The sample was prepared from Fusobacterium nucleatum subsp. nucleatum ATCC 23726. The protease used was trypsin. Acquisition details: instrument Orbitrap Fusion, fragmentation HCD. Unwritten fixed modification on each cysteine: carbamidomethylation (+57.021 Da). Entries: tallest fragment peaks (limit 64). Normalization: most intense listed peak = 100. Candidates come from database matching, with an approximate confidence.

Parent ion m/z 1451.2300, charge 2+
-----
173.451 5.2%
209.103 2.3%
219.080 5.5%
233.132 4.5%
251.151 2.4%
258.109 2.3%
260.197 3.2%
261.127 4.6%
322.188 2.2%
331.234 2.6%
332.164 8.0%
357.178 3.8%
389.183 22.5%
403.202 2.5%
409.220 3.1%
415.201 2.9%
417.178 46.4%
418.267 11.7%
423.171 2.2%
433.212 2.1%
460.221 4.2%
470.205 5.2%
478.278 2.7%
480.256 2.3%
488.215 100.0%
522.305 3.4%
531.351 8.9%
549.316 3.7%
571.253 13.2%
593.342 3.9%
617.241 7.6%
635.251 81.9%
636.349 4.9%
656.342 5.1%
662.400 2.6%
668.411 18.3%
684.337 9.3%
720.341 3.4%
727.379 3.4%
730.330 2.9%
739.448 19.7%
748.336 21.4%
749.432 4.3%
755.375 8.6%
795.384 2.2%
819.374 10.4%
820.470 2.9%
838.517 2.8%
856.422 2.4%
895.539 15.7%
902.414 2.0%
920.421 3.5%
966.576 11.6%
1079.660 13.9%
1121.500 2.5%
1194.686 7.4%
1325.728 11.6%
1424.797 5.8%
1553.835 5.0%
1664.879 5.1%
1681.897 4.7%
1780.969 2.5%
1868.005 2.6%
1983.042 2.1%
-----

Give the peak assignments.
{"260.197": "y2 +LK", "331.234": "y3 +A", "418.267": "y4 +S", "531.351": "y5 +L", "668.411": "y6 +H", "739.448": "y7 +A", "838.517": "y8 +V", "895.539": "y9 +G", "966.576": "y10 +A", "1079.660": "y11 +L", "1194.686": "y12 +D", "1325.728": "y13 +M", "1424.797": "y14 +V", "1553.835": "y15 +E", "1681.897": "y16 +Q", "1780.969": "y17 +V", "1868.005": "y18 +S", "417.178": "b4", "488.215": "b5 +A", "635.251": "b6 +M[Oxidation]", "748.336": "b7 +L", "819.374": "b8 +A", "920.421": "b9 +T", "1121.500": "b11 +NS", "1664.879": "y16-NH3", "470.205": "b5-H2O", "571.253": "b6-CH4SO", "617.241": "b6-H2O", "684.337": "b7-CH4SO", "730.330": "b7-H2O", "755.375": "b8-CH4SO", "856.422": "b9-CH4SO", "902.414": "b9-H2O", "389.183": "a4", "460.221": "a5", "720.341": "a7", "209.103": "int(AH)", "219.080": "int(AM[Oxidation])", "233.132": "int(M[Oxidation]L-CO)", "251.151": "int(HL)", "258.109": "int(QE)", "261.127": "int(M[Oxidation]L)", "322.188": "int(AHL)", "332.164": "int(AM[Oxidation]L)", "357.178": "int(VQE)", "403.202": "int(AM[Oxidation]LA)", "409.220": "int(AHLS)", "423.171": "int(GFAM[Oxidation])", "433.212": "int(M[Oxidation]LAT)"}

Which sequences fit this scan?
[Gln->pyro-Glu]-QTGFAM[Oxidation]LATNSVQEVMDLAGVAHLSALK
Confidence in the match: near certain
Lower-ranked matches: none in contention

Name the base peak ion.
The signal at m/z 488.215 is annotated b5: the first 5 residues (QTGFA), charge 1+.

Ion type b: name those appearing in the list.
b4, b5, b6, b7, b8, b9 and b11.

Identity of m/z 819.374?
Ion b8 is the peak at m/z 819.374: the first 8 residues (QTGFAMLA), charge 1+.